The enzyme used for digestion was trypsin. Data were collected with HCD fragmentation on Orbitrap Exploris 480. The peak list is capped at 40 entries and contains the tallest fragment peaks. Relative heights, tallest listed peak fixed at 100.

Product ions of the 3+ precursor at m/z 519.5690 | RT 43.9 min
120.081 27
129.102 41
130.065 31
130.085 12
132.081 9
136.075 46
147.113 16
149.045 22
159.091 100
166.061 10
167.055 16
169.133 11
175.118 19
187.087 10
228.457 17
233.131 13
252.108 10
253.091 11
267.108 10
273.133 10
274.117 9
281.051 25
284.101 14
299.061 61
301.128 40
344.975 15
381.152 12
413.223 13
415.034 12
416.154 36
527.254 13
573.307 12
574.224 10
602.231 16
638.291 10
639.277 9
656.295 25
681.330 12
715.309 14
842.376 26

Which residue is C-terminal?
That is lysine (K).

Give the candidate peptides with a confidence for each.
1) YHDWLWENHEK, 0.99

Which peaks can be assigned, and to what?
159.091 = imm. W, 136.075 = imm. Y, 129.102 = y1-H2O, 301.128 = b2, 416.154 = b3, 130.065 = y2-NH3++, 842.376 = y6, 656.295 = y5, 602.231 = b4, 147.113 = y1, 715.309 = b5, 527.254 = y4, 130.085 = y1-NH3, 381.152 = int. ENH, 253.091 = int. HD, 638.291 = y5-H2O, 252.108 = int. NH, 273.133 = a2, 267.108 = int. HE, 639.277 = y5-NH3